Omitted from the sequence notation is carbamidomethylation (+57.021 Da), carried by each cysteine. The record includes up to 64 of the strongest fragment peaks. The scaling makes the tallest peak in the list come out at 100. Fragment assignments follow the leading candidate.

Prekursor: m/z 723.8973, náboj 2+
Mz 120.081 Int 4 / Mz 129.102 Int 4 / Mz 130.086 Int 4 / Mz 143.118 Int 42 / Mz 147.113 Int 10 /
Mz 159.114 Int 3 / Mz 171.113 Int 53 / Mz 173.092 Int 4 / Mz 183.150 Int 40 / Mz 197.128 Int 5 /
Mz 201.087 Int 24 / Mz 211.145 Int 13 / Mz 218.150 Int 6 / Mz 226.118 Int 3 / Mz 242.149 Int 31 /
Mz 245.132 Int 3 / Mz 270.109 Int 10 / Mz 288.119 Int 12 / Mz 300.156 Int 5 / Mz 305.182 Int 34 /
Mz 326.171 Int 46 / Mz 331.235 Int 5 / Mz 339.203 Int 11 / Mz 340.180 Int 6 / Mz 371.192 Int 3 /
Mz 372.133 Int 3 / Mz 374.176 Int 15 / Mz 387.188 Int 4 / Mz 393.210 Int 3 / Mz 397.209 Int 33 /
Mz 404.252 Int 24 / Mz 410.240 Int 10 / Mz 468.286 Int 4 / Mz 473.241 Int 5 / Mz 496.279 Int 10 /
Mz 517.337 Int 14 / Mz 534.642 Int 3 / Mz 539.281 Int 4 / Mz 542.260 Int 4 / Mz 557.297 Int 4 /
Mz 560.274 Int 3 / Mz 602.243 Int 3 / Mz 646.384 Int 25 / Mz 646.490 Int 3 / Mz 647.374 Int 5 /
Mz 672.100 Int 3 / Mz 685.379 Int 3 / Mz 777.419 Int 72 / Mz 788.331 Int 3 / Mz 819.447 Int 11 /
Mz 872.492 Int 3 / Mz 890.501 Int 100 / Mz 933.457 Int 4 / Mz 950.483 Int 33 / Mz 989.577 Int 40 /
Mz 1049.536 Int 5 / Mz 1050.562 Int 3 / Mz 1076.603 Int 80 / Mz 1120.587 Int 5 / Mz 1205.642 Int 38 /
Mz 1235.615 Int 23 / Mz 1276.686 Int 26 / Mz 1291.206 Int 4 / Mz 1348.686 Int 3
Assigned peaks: y1-H2O at 129.102 | y1-NH3 at 130.086 | a2 at 143.118 | y1 at 147.113 | b2 at 171.113 | int(AE-CO) at 173.092 | int(AE) at 201.087 | b3 at 242.149 | int(IM) at 245.132 | int(AES-H2O) at 270.109 | int(AES) at 288.119 | y3 at 305.182 | b4 at 371.192 | int(IME) at 374.176 | int(AESV) at 387.188 | y4 at 404.252 | int(VIME) at 473.241 | y5 at 517.337 | b6-H2O at 539.281 | b6 at 557.297 | y6 at 646.384 | y7 at 777.419 | y8-H2O at 872.492 | y8 at 890.501 | y9 at 989.577 | y10 at 1076.603 | y11 at 1205.642 | y12 at 1276.686
Match: GLAESVIMELVGTK
Confidence: 99%
Modified residues: none | Formula: C63H111N15O21S | Theoretical neutral mass: 1445.7800 Da | Mass error: +0.1 ppm | Intensity explained: 68% | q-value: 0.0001 | Protein: 3-dehydrosphinganine reductase (LOC113498341, A0A7E5W0S2) | Taxon: Trichoplusia ni | Neutral mass: 1445.780 Da | Order not fixed by the main ion series: G1-L2, G12-T13

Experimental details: Organisms in this study: Spodoptera frugiperda and Trichoplusia ni. Digest: trypsin. Peaks come from MaxQuant's processed lists, in which most multiply charged fragments are given as 1+.